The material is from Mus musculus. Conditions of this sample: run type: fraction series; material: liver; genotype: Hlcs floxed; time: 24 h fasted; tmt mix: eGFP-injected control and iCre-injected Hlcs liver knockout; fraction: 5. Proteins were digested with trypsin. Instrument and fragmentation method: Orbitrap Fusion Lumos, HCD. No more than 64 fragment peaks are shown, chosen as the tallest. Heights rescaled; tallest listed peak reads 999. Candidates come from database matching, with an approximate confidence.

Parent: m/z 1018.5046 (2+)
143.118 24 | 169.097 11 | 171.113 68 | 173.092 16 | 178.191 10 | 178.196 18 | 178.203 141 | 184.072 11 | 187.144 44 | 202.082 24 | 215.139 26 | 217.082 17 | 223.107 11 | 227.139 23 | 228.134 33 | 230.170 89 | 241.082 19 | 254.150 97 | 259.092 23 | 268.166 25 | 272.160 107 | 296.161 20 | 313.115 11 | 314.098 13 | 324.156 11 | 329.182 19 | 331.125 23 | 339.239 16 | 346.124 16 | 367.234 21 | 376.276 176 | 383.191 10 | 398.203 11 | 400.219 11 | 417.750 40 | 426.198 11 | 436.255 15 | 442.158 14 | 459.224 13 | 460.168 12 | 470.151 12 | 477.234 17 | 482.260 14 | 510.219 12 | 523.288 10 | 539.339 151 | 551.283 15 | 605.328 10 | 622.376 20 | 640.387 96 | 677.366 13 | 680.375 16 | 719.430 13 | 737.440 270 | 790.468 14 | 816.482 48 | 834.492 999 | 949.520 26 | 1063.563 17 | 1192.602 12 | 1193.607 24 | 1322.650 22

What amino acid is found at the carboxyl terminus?
K = lysine.

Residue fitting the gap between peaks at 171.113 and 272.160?
Taking the difference yields 101.047, in agreement with threonine (T), residue mass 101.048.

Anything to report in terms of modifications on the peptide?
Yep: a TMT 6/10/11-plex tag on K16.

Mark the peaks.
143.118: a2, 171.113: b2, 173.092: AT internal, 184.072: NS-H2O internal, 187.144: TL-CO internal, 202.082: NS internal, 215.139: TL internal, 217.082: SE internal, 228.134: LN internal, 230.170: whole tag, 241.082: EE-H2O internal, 254.150: b3-H2O, 259.092: EE internal, 272.160: b3, 296.161: PPT internal, 313.115: NSE-H2O internal, 329.182: TLN internal, 331.125: NSE internal, 346.124: SEE internal, 367.234: b4-H2O, 376.276: y1, 400.219: ATLN internal, 459.224: PPTY internal, 460.168: NSEE internal, 482.260: b5-NH3, 539.339: y2, 622.376: y3-H2O, 640.387: y3, 719.430: y4-H2O, 737.440: y4, 816.482: y5-H2O, 834.492: y5, 949.520: y6, 1063.563: y7, 1192.602: y8

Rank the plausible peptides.
VATLNSEEENDPPTYK[+229.1629]
Probability correct: 99%